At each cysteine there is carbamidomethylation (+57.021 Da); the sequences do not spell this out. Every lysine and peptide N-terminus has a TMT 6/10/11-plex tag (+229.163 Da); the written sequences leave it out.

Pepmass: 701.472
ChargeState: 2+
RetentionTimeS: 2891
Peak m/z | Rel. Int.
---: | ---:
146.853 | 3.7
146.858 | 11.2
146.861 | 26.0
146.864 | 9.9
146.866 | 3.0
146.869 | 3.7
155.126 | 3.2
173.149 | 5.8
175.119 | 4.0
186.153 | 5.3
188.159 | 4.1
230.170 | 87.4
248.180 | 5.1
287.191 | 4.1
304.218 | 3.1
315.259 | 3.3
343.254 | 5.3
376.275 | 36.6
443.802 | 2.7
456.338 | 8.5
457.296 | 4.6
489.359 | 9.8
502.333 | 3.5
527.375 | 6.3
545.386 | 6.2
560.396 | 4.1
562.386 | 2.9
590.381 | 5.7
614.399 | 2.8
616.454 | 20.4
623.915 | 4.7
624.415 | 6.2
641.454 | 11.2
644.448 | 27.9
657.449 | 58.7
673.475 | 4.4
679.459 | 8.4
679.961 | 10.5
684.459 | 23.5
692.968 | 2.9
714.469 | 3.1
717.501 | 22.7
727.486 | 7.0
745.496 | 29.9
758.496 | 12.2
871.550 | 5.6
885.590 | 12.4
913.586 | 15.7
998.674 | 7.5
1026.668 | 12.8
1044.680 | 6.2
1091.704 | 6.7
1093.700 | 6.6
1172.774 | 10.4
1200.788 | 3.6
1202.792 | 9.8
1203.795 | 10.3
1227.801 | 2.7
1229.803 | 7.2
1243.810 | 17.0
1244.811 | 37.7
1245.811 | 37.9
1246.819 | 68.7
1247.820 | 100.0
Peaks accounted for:
ion	m/z
intact tag	230.170
b1	287.191
y1	376.275
b5(2+)	457.296
y2	489.359
y3	560.396
a2	616.454
b2	644.448
y4	657.449
a3	717.501
b3-H2O	727.486
b3	745.496
y5	758.496
a5	885.590
b5	913.586
a6	998.674
b6	1026.668
Proposed sequence: GKTPALK, probability 99%
Molecular formula: C56[13C]12H119N12[15N]3O15; Intensity explained: 41%; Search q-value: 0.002

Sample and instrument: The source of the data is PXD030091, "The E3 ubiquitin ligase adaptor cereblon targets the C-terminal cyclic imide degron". The study covers Homo sapiens and Bos taurus. Cleavage enzyme: trypsin. Instrument: Orbitrap Fusion Lumos, HCD.